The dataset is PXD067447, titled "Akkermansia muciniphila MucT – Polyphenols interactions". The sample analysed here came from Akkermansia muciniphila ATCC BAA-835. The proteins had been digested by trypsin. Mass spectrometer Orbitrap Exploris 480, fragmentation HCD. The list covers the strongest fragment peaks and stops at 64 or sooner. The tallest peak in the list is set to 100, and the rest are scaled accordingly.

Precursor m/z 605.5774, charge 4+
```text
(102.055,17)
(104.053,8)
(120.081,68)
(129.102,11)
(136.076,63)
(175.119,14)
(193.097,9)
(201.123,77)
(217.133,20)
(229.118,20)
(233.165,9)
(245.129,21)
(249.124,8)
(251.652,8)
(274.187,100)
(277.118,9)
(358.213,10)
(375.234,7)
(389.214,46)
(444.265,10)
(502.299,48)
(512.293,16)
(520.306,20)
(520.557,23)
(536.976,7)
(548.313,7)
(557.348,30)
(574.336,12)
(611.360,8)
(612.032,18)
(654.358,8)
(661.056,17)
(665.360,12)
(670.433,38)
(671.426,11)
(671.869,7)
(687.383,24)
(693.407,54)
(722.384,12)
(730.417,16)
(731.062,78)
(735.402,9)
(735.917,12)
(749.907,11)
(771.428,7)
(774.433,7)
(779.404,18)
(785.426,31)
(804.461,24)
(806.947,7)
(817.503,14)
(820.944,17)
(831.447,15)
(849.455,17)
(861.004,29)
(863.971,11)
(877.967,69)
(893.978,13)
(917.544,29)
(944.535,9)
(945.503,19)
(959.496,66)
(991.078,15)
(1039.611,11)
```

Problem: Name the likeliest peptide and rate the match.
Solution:
1. DLMVDRSALDRIIAAGGYIDVR [99%]

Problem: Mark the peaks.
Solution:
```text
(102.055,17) [none]
(104.053,8) [imm M]
(120.081,68) [none]
(129.102,11) [none]
(136.076,63) [imm Y]
(175.119,14) [y1]
(193.097,9) [none]
(201.123,77) [a2]
(217.133,20) [none]
(229.118,20) [b2]
(233.165,9) [none]
(245.129,21) [none]
(249.124,8) [none]
(251.652,8) [y4++]
(274.187,100) [y2]
(277.118,9) [none]
(358.213,10) [none]
(375.234,7) [none]
(389.214,46) [y3]
(444.265,10) [none]
(502.299,48) [y4]
(512.293,16) [none]
(520.306,20) [none]
(520.557,23) [none]
(536.976,7) [none]
(548.313,7) [none]
(557.348,30) [none]
(574.336,12) [none]
(611.360,8) [none]
(612.032,18) [none]
(654.358,8) [y18+++]
(661.056,17) [none]
(665.360,12) [y5]
(670.433,38) [none]
(671.426,11) [none]
(671.869,7) [none]
(687.383,24) [y19+++]
(693.407,54) [none]
(722.384,12) [y6]
(730.417,16) [none]
(731.062,78) [y20+++]
(735.402,9) [none]
(735.917,12) [none]
(749.907,11) [b13++]
(771.428,7) [none]
(774.433,7) [none]
(779.404,18) [y7]
(785.426,31) [b14++]
(804.461,24) [none]
(806.947,7) [none]
(817.503,14) [none]
(820.944,17) [b15++]
(831.447,15) [none]
(849.455,17) [b16++]
(861.004,29) [none]
(863.971,11) [none]
(877.967,69) [b17++]
(893.978,13) [none]
(917.544,29) [none]
(944.535,9) [none]
(945.503,19) [none]
(959.496,66) [b18++]
(991.078,15) [none]
(1039.611,11) [none]
```
Further peaks fit a co-eluting peptide: KMALILFEPFIIHRLKELGYVHTVR/5 at m/z 605.55, with y3 375.234, b4 444.265, y4 512.293, b5 557.348, y5 611.360, b6 670.433, b7 817.503, y7 831.447, y8 944.535